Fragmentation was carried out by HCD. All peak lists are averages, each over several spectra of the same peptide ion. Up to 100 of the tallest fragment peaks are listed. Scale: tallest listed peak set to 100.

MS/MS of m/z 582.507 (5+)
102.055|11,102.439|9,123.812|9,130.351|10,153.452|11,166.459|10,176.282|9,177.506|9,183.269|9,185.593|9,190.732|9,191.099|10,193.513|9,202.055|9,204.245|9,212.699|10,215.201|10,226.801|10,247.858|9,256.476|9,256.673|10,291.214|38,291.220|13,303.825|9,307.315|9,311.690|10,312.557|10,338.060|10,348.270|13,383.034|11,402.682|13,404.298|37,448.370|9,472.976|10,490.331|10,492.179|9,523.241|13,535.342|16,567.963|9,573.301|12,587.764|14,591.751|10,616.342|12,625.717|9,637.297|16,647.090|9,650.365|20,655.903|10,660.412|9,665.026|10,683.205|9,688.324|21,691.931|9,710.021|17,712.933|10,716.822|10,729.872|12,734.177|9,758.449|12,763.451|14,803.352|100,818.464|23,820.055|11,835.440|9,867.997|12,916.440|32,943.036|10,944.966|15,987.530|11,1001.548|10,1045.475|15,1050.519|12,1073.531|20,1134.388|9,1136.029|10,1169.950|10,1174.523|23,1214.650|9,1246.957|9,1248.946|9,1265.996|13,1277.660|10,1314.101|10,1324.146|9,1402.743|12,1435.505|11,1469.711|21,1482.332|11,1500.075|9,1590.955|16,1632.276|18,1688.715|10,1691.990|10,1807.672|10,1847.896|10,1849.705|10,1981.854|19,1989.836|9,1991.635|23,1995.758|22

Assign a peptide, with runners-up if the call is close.
[iTRAQ4plex]-GLEEDDLEEVDDLK[iTRAQ4plex]GSILDMLK[iTRAQ4plex] (confidence 99%)

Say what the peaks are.
291.214 y(1)
404.298 y(2)
535.342 y(3)
650.365 y(4)
763.451 y(5)
818.464 y(12)++
867.997 y(13)++
665.026 y(15)+++
573.301 b(4)
688.324 b(5)
803.352 b(6)
916.440 b(7)
1045.475 b(8)
1174.523 b(9)
944.966 b(14)++
1073.531 b(17)++
616.342 DDLK[iTRAQ4plex] internal
102.055 imm E

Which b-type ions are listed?
b4, b5, b6, b7, b8, b9, b14 and b17.